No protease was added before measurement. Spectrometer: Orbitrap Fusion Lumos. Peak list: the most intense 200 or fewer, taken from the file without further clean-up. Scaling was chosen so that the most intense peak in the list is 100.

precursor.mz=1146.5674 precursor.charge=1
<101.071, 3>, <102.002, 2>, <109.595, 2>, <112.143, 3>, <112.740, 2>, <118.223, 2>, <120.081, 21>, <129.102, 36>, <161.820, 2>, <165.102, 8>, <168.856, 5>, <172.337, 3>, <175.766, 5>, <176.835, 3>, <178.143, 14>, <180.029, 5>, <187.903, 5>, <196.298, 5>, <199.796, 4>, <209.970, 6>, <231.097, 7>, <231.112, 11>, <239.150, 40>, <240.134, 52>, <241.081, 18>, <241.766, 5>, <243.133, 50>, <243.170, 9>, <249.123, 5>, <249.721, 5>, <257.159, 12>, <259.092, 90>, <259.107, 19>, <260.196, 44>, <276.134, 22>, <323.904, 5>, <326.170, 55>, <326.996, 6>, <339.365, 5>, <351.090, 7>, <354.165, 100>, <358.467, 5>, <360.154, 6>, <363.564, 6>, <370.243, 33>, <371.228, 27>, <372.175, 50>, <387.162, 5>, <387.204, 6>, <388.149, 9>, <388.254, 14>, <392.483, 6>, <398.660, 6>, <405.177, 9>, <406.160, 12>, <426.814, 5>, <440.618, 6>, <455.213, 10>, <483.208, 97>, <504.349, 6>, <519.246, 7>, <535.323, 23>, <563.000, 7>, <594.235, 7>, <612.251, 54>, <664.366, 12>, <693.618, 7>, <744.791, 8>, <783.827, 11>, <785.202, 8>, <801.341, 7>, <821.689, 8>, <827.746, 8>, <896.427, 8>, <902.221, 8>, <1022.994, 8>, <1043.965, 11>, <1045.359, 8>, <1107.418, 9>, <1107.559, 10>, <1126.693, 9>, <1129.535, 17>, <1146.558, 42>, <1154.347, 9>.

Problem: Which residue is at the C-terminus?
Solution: That is leucine or isoleucine (L/I).

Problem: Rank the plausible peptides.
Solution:
1. (-17.03)-QEIEEFQKL [99%]

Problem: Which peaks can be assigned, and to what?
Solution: 354.165 (b3); 483.208 (b4); 326.170 (a3); 612.251 (b5); 372.175 (internal-EIE); 260.196 (y2); 1146.558 (p); 370.243 (y3-H2O); 535.323 (y4); 120.081 (imm. F); 241.081 (b2); 1129.535 (p-NH3); 388.254 (y3); 406.160 (internal-EEF); 664.366 (y5); 455.213 (a4); 388.149 (internal-EEF-H2O); 405.177 (internal-EFQ); 519.246 (internal-IEEF); 594.235 (b5-H2O); 387.162 (internal-EFQ-H2O); 101.071 (imm. Q)

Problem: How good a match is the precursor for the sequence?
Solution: Taking 1146.5677 as the calculated m/z, the error equals -0.3 ppm.

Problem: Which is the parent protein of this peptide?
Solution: Zinc finger-containing ubiquitin peptidase 1 (ZUP1, Q96AP4), residues 255 to 263.

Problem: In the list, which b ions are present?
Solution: b2, b3, b4 and b5.

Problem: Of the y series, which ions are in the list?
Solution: y2, y3, y4 and y5.